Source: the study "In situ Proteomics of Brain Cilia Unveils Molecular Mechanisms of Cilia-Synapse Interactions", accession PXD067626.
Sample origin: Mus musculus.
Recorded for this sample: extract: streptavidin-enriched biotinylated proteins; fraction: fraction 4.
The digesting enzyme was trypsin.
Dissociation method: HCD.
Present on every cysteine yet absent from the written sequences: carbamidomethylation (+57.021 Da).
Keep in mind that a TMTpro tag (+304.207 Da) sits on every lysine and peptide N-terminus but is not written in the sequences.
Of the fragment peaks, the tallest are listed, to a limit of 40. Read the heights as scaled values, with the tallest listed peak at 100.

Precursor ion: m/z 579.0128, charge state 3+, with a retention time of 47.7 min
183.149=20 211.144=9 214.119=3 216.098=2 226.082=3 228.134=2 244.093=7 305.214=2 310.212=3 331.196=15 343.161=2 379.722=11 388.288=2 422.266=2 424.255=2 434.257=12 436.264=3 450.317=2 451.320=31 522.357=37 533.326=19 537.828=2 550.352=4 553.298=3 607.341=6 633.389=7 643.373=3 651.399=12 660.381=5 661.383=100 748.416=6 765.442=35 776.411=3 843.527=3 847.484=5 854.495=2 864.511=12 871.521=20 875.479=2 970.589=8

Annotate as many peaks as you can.
451.320: y1 +K, 522.357: y2 +A, 651.399: y3 +E, 765.442: y4 +N, 864.511: y5 +V, 537.828: y7^2 +PL, 434.257: b1 +E, 533.326: b2 +V, 661.383: b3 +Q, 871.521: b5 +PL, 970.589: b6 +V, 748.416: y4-17, 847.484: y5-17, 643.373: b3-18, 854.495: b5-17, 633.389: a3, 843.527: a5, 183.149: int PL-28, 211.144: int PL, 214.119: int VN, 216.098: int NE-28, 226.082: int NE-18, 228.134: int VQ, 244.093: int NE, 310.212: int PLV, 343.161: int VNE, 424.255: int PLVN, 553.298: int PLVNE, 305.214: whole tag

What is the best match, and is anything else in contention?
EVQPLVNEAK
Posterior probability: 99%

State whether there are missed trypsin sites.
None were missed.

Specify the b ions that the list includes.
b1, b2, b3, b5 and b6.

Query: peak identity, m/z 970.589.
The annotation at m/z 970.589 is b6, which stands for the first 6 residues (EVQPLV), charge 1+.

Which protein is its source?
Cytoplasmic dynein 2 heavy chain 1 (Dync2h1, Q45VK7), residues 2979 to 2988.